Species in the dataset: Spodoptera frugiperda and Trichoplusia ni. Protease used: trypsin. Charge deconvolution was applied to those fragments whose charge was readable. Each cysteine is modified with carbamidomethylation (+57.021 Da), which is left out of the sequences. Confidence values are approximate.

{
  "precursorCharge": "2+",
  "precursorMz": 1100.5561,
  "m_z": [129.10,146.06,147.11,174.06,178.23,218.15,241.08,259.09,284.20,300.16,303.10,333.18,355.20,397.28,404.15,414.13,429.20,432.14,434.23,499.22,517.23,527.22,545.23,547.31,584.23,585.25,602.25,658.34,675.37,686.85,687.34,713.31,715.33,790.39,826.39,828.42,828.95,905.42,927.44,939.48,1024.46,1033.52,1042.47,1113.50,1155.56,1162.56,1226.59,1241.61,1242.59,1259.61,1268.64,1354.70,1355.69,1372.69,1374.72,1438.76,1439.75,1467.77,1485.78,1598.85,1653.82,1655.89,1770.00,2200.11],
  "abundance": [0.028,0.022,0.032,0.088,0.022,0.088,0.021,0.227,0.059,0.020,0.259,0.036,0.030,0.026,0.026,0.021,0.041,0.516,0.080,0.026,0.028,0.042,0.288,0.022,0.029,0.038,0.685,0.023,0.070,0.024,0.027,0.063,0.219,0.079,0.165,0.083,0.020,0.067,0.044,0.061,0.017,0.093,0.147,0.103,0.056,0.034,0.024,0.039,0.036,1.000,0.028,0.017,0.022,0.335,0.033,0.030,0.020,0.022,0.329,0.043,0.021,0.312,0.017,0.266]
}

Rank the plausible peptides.
(+42.01)-MEEIGIILPEKDDQITDAK (0.99)

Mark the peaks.
mz,ion
147.11,y1
218.15,y2
333.18,y3
434.23,y4
547.31,y5
675.37,y6
790.39,y7
905.42,y8
1033.52,y9
1162.56,y10
1259.61,y11
1372.69,y12
686.85,y12^2
1485.78,y13
1655.89,y15
174.06,b1
303.10,b2
432.14,b3
545.23,b4
602.25,b5
715.33,b6
828.42,b7
129.10,y1-H2O
658.34,y6-NH3
1241.61,y11-H2O
1242.59,y11-NH3
1354.70,y12-H2O
1467.77,y13-H2O
414.13,b3-H2O
527.22,b4-H2O
584.23,b5-H2O
146.06,a1
404.15,a3
517.23,a4
687.34,a6
2200.11,prec
241.08,internal EE-H2O
259.09,internal EE
284.20,internal IGI
300.16,internal EIG
355.20,internal PEK
397.28,internal IGII
429.20,internal EEIG
713.31,internal PEKDDQ

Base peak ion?
Assignment for m/z 1259.61: y11, i.e. the last 11 residues (PEKDDQITDAK), charge 1+.

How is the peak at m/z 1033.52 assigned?
The ion at m/z 1033.52 is y9, corresponding to the last 9 residues (KDDQITDAK), charge 1+.